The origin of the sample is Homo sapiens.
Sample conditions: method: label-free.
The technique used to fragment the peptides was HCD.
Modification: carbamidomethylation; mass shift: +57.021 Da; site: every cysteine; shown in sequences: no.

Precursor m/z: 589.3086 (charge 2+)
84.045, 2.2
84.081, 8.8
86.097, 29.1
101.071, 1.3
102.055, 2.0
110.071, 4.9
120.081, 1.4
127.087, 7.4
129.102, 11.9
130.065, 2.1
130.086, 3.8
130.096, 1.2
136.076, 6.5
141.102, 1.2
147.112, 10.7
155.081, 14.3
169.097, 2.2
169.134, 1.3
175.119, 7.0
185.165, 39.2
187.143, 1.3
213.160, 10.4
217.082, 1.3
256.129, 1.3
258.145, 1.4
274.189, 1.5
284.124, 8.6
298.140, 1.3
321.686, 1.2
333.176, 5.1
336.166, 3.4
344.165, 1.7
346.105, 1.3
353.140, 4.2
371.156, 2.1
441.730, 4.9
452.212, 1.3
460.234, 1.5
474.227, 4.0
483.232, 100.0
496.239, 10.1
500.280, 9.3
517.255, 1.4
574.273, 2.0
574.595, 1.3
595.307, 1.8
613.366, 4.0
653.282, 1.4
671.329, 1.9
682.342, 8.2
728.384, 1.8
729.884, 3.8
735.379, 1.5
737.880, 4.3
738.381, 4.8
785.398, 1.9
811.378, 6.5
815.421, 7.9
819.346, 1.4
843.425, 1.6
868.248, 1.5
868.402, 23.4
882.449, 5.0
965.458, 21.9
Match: LVPGESVYGEK (0.99)
Elemental formula: C53H84N12O18
Monoisotopic mass: 1176.6027 Da
Error: -0.0 ppm
Protein: rRNA 2'-O-methyltransferase fibrillarin (FBL, P22087)
Species: Homo sapiens
Observed mass: 1176.603 Da
Residues the ladder does not order: L1-V2, G9-E10
What each peak is:
  84.045 immonium E-H2O
  84.081 immonium K-NH3
  86.097 immonium L/I
  102.055 immonium E
  127.087 internal PG-CO
  129.102 y1-H2O
  130.086 y1-NH3
  136.076 immonium Y
  147.112 y1
  155.081 internal PG
  185.165 a2
  213.160 b2
  217.082 internal ES
  258.145 y2-H2O
  284.124 internal PGE
  333.176 y3
  371.156 internal PGES
  474.227 y9-H2O(2+)
  483.232 y9(2+)
  496.239 y4
  595.307 y5
  682.342 y6
  811.378 y7
  868.402 y8
  965.458 y9